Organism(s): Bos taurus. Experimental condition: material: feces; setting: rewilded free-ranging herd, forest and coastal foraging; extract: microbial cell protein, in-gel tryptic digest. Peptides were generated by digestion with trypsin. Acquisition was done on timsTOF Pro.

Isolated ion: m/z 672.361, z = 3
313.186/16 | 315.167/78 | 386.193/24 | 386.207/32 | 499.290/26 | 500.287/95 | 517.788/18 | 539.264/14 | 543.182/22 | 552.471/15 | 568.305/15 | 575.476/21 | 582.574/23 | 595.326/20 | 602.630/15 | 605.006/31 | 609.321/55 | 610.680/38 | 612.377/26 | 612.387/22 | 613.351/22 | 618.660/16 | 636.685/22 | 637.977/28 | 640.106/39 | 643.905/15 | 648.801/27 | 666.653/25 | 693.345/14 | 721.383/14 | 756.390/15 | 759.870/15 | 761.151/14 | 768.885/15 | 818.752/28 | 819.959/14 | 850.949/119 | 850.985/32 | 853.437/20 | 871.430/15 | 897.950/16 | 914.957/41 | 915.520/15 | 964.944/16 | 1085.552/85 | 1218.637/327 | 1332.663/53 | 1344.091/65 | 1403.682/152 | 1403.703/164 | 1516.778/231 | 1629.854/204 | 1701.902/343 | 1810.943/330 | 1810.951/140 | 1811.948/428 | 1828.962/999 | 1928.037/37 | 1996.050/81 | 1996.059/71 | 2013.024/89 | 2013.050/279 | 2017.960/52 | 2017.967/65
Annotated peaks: internal-QAL = 313.186; b3 = 315.167; b4 = 386.207; b5 = 499.290; y10^2 = 609.321; b6 = 612.377; y12-H2O^2 = 693.345; y6 = 756.390; y15^2 = 850.949; b16^2 = 853.437; y11 = 1332.663; y12 = 1403.703; y13 = 1516.778; y14 = 1629.854; y16-H2O = 1810.951; y16-NH3 = 1811.948; y16 = 1828.962; y17 = 1928.037
Proposed sequence: SVQALIADFRGTPTFTYK - 99%
Chemical formula: C93H143N23O27
Calculated monoisotopic mass: 2014.0524 Da
Bond coverage: 10 of 17
Protein's organism: Bos taurus
Neutral mass: 2014.061 Da
Stretches of unproven order: F9-T12, P13-T16, Y17-K18